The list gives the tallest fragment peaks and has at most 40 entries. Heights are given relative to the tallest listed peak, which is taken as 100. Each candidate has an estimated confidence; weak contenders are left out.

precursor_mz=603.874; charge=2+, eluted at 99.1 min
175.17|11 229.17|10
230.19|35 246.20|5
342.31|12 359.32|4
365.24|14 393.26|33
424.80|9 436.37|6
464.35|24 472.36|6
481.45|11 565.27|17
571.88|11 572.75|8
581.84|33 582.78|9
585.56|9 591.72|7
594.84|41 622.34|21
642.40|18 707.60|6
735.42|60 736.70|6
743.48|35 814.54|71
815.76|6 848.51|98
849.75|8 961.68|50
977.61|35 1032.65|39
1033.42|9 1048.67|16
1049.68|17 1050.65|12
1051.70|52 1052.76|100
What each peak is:
848.51: b6
814.54: y8
735.42: b5
961.68: b7
594.84: precursor-H2O^2
1032.65: b8
743.48: y7
393.26: b1
464.35: b2
622.34: b4
642.40: y6
565.27: b3
365.24: a1
342.31: y3-NH3
175.17: y1
229.17: y2-NH3
585.56: y5
436.37: a2
472.36: y4
246.20: y2
359.32: y3
Candidate peptides:
#1 [TMT6plex]-YATGLLLAR: 99%
Share of listed intensity explained: 60% | Backbone bonds with an ion: 8 of 8 | Protein match: 60S ribosomal protein L5 (PAPYR_5505, A0ABQ8UHN3) | Residues: 259-267 | Organism: Paratrimastix pyriformis | Precursor neutral mass: 1205.733 Da | Residues the ladder does not order: none

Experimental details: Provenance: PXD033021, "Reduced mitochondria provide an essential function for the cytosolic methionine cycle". The sample under study is from Paratrimastix pyriformis. Recorded for this sample: material: cells; tmt channels: differential centrifugation subcellular fractions (LOPIT). The protease used was trypsin. Mass spectrometer Orbitrap Fusion, fragmentation CID. Fragment masses are of low resolution, good to about 0.5 m/z.